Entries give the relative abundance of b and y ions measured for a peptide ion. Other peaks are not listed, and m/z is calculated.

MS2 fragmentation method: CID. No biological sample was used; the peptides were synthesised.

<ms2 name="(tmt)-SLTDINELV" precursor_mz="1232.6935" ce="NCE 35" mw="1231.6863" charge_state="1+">
<mz_values>430.286 531.334 646.361 759.445 873.488 1002.531 1115.615</mz_values>
<intensity_values>0.04 0.07 0.77 0.30 0.26 0.91 1.00</intensity_values>
<assignment>"b2" "b3" "b4" "b5" "b6" "b7" "b8"</assignment>
</ms2>

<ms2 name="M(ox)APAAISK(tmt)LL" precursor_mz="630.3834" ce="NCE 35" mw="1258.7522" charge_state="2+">
<mz_values>219.080 316.133 387.170 401.784 437.302 458.207 472.821 508.294 521.347 556.866 564.836 571.291 602.444 658.323 689.476 802.560 873.597 944.634 1015.581 1041.687 1112.724</mz_values>
<intensity_values>0.03 0.02 0.03 0.02 0.02 0.15 0.03 0.28 1.00 0.05 0.85 0.24 0.50 0.06 0.29 0.16 0.07 0.02 0.02 0.19 0.01</intensity_values>
<assignment>"b2" "b3" "b4" "y5²⁺" "y6²⁺" "b5" "y7²⁺" "b8²⁺" "y8²⁺" "y9²⁺" "b9²⁺" "b6" "y3" "b7" "y4" "y5" "y6" "y7" "b8" "y8" "y9"</assignment>
</ms2>

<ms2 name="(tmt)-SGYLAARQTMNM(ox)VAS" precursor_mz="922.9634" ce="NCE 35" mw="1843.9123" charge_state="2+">
<mz_values>317.202 374.224 537.234 538.806 589.330 650.371 654.824 711.872 721.408 736.355 764.866 769.322 785.389 792.445 834.924 870.442 897.380 948.546 1053.482 1076.605 1124.519 1177.653 1195.556 1308.640 1422.736 1471.703 1528.725</mz_values>
<intensity_values>0.02 0.01 0.06 0.01 0.03 0.10 0.04 0.14 0.10 0.02 0.01 0.01 0.47 0.05 0.64 1.00 0.02 0.04 0.03 0.04 0.04 0.03 0.05 0.07 0.03 0.01 0.02</intensity_values>
<assignment>"b1" "b2" "y5" "b8²⁺" "b9²⁺" "b4" "y12²⁺" "b11²⁺" "b5" "y13²⁺" "y14²⁺" "y7" "b12²⁺" "b6" "b13²⁺" "b14²⁺" "y8" "b7" "y9" "b8" "y10" "b9" "y11" "y12" "b11" "y13" "y14"</assignment>
</ms2>

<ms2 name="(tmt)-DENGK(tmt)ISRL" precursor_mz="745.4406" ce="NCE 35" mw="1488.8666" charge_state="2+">
<mz_values>288.203 345.197 375.235 451.803 474.240 488.319 501.785 508.824 558.327 573.346 588.283 601.843 645.304 679.893 845.577 902.598 1002.562 1016.641 1115.646 1145.684 1202.678</mz_values>
<intensity_values>0.01 0.15 0.02 0.04 0.09 0.03 0.03 0.16 0.05 1.00 0.07 0.07 0.02 0.74 0.02 0.05 0.03 0.11 0.03 0.14 0.02</intensity_values>
<assignment>"y2" "b1" "y3" "y6²⁺" "b2" "y4" "b5²⁺" "y7²⁺" "b6²⁺" "y8²⁺" "b3" "b7²⁺" "b4" "b8²⁺" "y5" "y6" "b5" "y7" "b6" "y8" "b7"</assignment>
</ms2>

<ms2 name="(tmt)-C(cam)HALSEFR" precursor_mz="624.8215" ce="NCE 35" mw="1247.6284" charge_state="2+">
<mz_values>175.119 322.187 356.194 390.201 399.710 430.225 451.230 464.231 527.260 538.262 598.297 651.346 711.381 722.383 798.413 859.442 927.456 1074.524</mz_values>
<intensity_values>0.01 1.00 0.06 0.28 0.03 0.04 0.05 0.16 0.19 0.21 0.32 0.12 0.34 0.19 0.14 0.38 0.91 0.17</intensity_values>
<assignment>"y1" "y2" "b4²⁺" "b1" "b5²⁺" "y7²⁺" "y3" "b6²⁺" "b2" "y4" "b3" "y5" "b4" "y6" "b5" "y7" "b6" "b7"</assignment>
</ms2>

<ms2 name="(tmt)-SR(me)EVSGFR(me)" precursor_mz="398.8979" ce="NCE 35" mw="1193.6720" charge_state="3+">
<mz_values>189.135 197.116 240.632 244.163 290.166 308.684 317.202 336.203 354.687 358.219 393.224 430.245 439.746 480.257 487.319 503.780 579.325 616.362 708.367 859.484 1006.552</mz_values>
<intensity_values>0.51 0.02 0.11 0.27 0.06 0.41 0.12 0.22 0.15 0.12 0.93 0.52 0.12 1.00 0.07 0.66 0.40 0.01 0.13 0.06 0.02</intensity_values>
<assignment>"y1" "y3²⁺" "y4²⁺" "b2²⁺" "y5²⁺" "b3²⁺" "b1" "y2" "y6²⁺" "b4²⁺" "y3" "b6²⁺" "y7²⁺" "y4" "b2" "b7²⁺" "y5" "b3" "y6" "b6" "b7"</assignment>
</ms2>

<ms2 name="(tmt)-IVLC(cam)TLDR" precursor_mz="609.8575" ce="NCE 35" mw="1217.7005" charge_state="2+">
<mz_values>175.119 290.146 343.254 403.230 442.323 504.278 555.407 664.308 715.437 777.392 816.485 876.461 929.569 1044.596</mz_values>
<intensity_values>0.14 0.02 0.42 0.02 0.29 0.06 0.27 0.12 0.14 0.28 0.19 0.66 0.15 1.00</intensity_values>
<assignment>"y1" "y2" "b1" "y3" "b2" "y4" "b3" "y5" "b4" "y6" "b5" "y7" "b6" "b7"</assignment>
</ms2>

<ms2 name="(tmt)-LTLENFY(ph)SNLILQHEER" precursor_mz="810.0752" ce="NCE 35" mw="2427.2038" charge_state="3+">
<mz_values>285.635 304.162 343.254 406.206 433.204 444.302 462.749 519.291 557.386 570.263 576.312 619.828 686.429 698.322 741.343 800.472 871.898 924.490 936.420 947.540 998.511 1037.574 1043.486 1063.032 1127.553 1151.617 1190.570 1238.649 1277.602 1391.645 1481.678 1504.729 1617.813</mz_values>
<intensity_values>0.05 0.30 0.05 0.16 0.19 0.08 0.11 0.16 0.24 0.86 0.05 0.19 0.57 0.76 0.11 0.59 0.14 1.00 0.08 0.65 0.16 0.19 0.08 0.59 0.38 0.14 0.27 0.22 0.08 0.24 0.03 0.16 0.08</intensity_values>
<assignment>"y4²⁺" "y2" "b1" "y6²⁺" "y3" "b2" "y7²⁺" "y8²⁺" "b3" "y4" "y9²⁺" "y10²⁺" "b4" "y5" "y11²⁺" "b5" "y13²⁺" "y7" "y14²⁺" "b6" "b14²⁺" "y8" "y16²⁺" "b15²⁺" "b16²⁺" "y9" "b7" "y10" "b8" "b9" "y11" "b10" "b11"</assignment>
</ms2>

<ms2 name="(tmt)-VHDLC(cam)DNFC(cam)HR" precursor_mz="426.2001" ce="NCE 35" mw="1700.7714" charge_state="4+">
<mz_values>156.593 175.119 233.652 236.608 245.111 291.166 310.142 312.178 329.239 347.708 367.164 374.492 427.723 458.521 466.298 472.209 485.237 504.692 509.894 542.258 561.234 581.324 615.792 618.748 619.277 687.277 694.409 695.808 733.320 848.347 1008.377</mz_values>
<intensity_values>0.02 0.09 0.38 0.04 0.01 0.71 0.24 0.33 0.17 0.23 0.30 0.03 0.01 0.04 0.16 0.55 0.74 0.58 0.13 1.00 0.36 0.15 0.23 0.27 0.35 0.01 0.11 0.05 0.03 0.02 0.01</intensity_values>
<assignment>"y2²⁺" "y1" "b2²⁺" "y3²⁺" "y5³⁺" "b3²⁺" "y4²⁺" "y2" "b1" "b4²⁺" "y5²⁺" "y8³⁺" "b5²⁺" "y10³⁺" "b2" "y3" "b6²⁺" "y7²⁺" "b10³⁺" "b7²⁺" "y8²⁺" "b3" "b8²⁺" "y9²⁺" "y4" "y10²⁺" "b4" "b9²⁺" "y5" "y6" "y7"</assignment>
</ms2>

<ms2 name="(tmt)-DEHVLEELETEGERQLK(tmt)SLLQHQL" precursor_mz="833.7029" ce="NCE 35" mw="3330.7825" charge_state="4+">
<mz_values>260.160 306.153 345.197 355.687 376.227 397.219 412.229 474.240 476.750 525.278 531.665 541.272 593.686 597.814 598.372 611.299 638.362 654.914 662.335 670.383 710.367 712.859 718.943 751.446 777.380 794.106 796.994 805.891 823.451 861.515 870.412 874.815 890.026 898.817 907.838 936.511 948.463 952.494 953.524 954.547 979.197 996.538 1005.071 1012.492 1024.884 1069.034 1069.592 1081.536 1126.134 1190.655 1194.620 1255.177 1311.719 1323.663 1468.292 1553.753</mz_values>
<intensity_values>0.01 0.06 0.04 0.05 0.01 0.03 0.02 0.05 0.07 0.01 0.04 0.24 0.03 0.03 0.05 0.10 0.03 0.01 0.08 0.04 0.09 0.04 0.02 0.04 0.05 0.19 0.20 0.39 0.04 0.09 0.02 0.01 0.15 0.07 0.02 0.43 0.04 0.03 0.03 0.04 1.00 0.06 0.16 0.02 0.60 0.02 0.15 0.04 0.09 0.08 0.01 0.07 0.05 0.02 0.01 0.02</intensity_values>
<assignment>"y2" "b3²⁺" "b1" "b4²⁺" "y6²⁺" "y3" "b5²⁺" "b2" "b6²⁺" "y4" "y11³⁺" "b7²⁺" "y13³⁺" "b8²⁺" "y8²⁺" "b3" "y5" "y9²⁺" "b9²⁺" "y15³⁺" "b4" "b10²⁺" "y10²⁺" "y6" "b11²⁺" "y18³⁺" "y11²⁺" "b12²⁺" "b5" "y12²⁺" "b13²⁺" "y20³⁺" "y13²⁺" "b19³⁺" "y21³⁺" "b20³⁺" "b14²⁺" "b6" "y22³⁺" "y14²⁺" "b21³⁺" "y23³⁺" "y15²⁺" "b15²⁺" "b22³⁺" "b16²⁺" "y16²⁺" "b7" "y17²⁺" "y18²⁺" "b8" "y19²⁺" "y20²⁺" "b9" "b21²⁺" "b11"</assignment>
</ms2>